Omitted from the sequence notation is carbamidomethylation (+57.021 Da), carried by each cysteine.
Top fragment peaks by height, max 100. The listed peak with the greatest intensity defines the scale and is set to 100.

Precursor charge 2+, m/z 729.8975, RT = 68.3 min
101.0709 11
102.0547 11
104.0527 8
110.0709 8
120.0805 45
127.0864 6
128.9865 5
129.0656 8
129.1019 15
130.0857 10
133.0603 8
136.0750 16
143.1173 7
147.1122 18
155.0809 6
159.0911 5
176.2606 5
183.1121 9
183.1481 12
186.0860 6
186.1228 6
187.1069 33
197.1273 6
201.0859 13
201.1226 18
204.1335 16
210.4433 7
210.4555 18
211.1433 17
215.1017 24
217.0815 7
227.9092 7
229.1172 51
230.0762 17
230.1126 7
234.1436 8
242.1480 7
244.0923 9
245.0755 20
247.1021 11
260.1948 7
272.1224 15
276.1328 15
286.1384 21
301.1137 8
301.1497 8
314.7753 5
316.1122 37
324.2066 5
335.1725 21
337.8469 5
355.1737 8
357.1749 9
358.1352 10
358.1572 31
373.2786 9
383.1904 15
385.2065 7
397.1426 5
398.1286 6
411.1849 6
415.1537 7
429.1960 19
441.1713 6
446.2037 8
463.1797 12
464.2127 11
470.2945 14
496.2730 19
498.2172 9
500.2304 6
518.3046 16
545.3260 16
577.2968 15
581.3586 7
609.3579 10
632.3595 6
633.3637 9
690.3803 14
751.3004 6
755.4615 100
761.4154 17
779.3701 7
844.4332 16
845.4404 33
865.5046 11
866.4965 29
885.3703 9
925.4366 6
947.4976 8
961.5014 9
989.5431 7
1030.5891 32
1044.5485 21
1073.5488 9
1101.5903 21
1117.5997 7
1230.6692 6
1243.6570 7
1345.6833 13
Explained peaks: imm Q = 101.0709, imm E = 102.0547, imm F = 120.0805, y1-18 = 129.1019, y1-17 = 130.0857, y1 = 147.1122, a2 = 201.1226, b2 = 229.1172, y2 = 260.1948, int LGD = 286.1384, int DEA = 316.1122, b3 = 358.1572, y3 = 373.2786, int PLGD = 383.1904, b4-18 = 411.1849, b4 = 429.1960, int DEAF = 463.1797, y4-18 = 470.2945, int PLGDL = 496.2730, y5 = 545.3260, int PLGDLI = 609.3579, y7 = 755.4615, y8-18 = 865.5046, y8-17 = 866.4965, y9 = 1030.5891, y11 = 1230.6692, y12 = 1345.6833
Rank 1: IDEAFQPLGDLIK - almost certain, 99%
Formula: C67H107N15O21
Monoisotopic mass: 1457.7766 Da
Precursor error: +2.6 ppm
Cleavages seen: 9 of 12
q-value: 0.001
Protein: GRB10-interacting GYF protein 2-like isoform X1 (LOC116305940, A0A6P8IWM8)
Protein positions: 510-522
Order not fixed by the main ion series: F5-Q6, P7-L8, G9-D10

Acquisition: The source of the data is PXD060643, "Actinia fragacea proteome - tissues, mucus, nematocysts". Species sampled: Actinia fragacea. Experimental condition: extract: SDT buffer protein extract, trypsin digest. Proteins were digested with trypsin. The data come from Q Exactive HF.